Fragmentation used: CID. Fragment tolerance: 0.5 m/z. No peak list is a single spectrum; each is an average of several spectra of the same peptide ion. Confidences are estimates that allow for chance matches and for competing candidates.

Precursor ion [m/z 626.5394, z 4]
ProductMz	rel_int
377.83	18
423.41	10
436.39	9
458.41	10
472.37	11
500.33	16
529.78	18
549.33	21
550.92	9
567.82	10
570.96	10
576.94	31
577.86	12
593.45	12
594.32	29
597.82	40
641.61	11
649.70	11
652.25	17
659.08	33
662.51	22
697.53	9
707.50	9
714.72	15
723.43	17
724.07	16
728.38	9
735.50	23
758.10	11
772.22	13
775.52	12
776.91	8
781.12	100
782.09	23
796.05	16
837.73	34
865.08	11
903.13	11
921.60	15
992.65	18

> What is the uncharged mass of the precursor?
The expression (m/z − 1.00728) × 4 evaluates to 2502.128 Da.

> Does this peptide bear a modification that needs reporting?
Yes, the peptide has carbamidomethylation on C3 and phosphorylation on S4.

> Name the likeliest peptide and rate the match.
KKC[+57.0215]S[+79.9663]DMLDEDTTSHLLLFNR
Conf.: almost certain, 99%

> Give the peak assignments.
* 436.39 = y3
* 549.33 = y4
* 662.51 = y5
* 775.52 = y6
* 500.33 = y8²⁺
* 550.92 = y9²⁺
* 659.08 = y11²⁺
* 723.43 = y12²⁺
* 781.12 = y13²⁺
* 837.73 = y14²⁺
* 903.13 = y15²⁺
* 472.37 = b7²⁺
* 529.78 = b8²⁺
* 594.32 = b9²⁺
* 865.08 = b14²⁺
* 576.94 = b14³⁺
* 921.60 = b15²⁺
* 423.41 = b7-H3PO4²⁺

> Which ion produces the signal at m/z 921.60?
Peak m/z 921.60 -> b15²⁺: the first 15 residues (KKCSDMLDEDTTSHL), charge 2+.